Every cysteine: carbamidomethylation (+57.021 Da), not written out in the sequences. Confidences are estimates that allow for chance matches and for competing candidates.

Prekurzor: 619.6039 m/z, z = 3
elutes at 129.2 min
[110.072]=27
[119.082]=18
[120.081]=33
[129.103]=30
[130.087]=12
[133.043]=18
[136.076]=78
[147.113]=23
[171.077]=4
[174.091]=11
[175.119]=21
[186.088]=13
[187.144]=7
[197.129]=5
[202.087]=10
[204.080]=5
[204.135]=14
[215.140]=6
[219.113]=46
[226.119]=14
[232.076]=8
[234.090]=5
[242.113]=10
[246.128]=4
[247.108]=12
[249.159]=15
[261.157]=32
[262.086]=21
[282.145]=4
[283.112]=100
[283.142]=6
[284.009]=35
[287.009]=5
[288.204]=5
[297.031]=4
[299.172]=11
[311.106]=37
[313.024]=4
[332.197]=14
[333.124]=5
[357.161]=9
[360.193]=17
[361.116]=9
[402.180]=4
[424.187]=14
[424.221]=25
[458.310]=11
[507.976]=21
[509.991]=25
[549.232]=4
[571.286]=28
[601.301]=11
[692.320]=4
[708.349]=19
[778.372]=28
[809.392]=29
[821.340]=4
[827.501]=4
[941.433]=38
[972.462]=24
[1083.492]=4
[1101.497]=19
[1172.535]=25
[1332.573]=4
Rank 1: M(+15.99)YITCAEYTHFYGGK (confidence 99%)
Mods: oxidation on M1 | Elemental formula: C84H117N19O25S2 | Calculated monoisotopic mass: 1855.7909 Da | From protein: RING-type E3 ubiquitin-protein ligase PPIL2 (PPIL2, Q13356) | Species: Homo sapiens | Measured neutral mass: 1855.790 Da | Order not shown by the fragments: M1-Y2
Matched peaks:
ion	m/z
a2	283.112
Y immonium	136.076
b2	311.106
F immonium	120.081
y3	261.157
y1-18	129.103
y7	809.392
y5	571.286
H immonium	110.072
y4	424.221
y10	1172.535
y8	972.462
y1	147.113
internal-TC	262.086
y9	1101.497
y6	708.349
C(cam) immonium	133.043
b3-64	360.193
b3	424.187
y2	204.135
y1-17	130.087
b2-64	247.108
internal-CAE	361.116
internal-CA	232.076
internal-IT-28	187.144
internal-IT	215.140
internal-CA-28	204.080
internal-TCA	333.124
internal-IT-18	197.129
internal-TC-28	234.090
y11	1332.573
y9-18	1083.492
internal-YTH	402.180

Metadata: The biological source of the sample is Homo sapiens. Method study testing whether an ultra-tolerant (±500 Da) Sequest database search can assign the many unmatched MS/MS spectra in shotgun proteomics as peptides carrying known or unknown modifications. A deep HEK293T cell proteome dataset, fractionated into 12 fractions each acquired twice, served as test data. Sample conditions: strain: HEK293T; material: cells; method: Q Exactive, data-dependent MS/MS. Protease: trypsin. The data were collected using HCD fragmentation.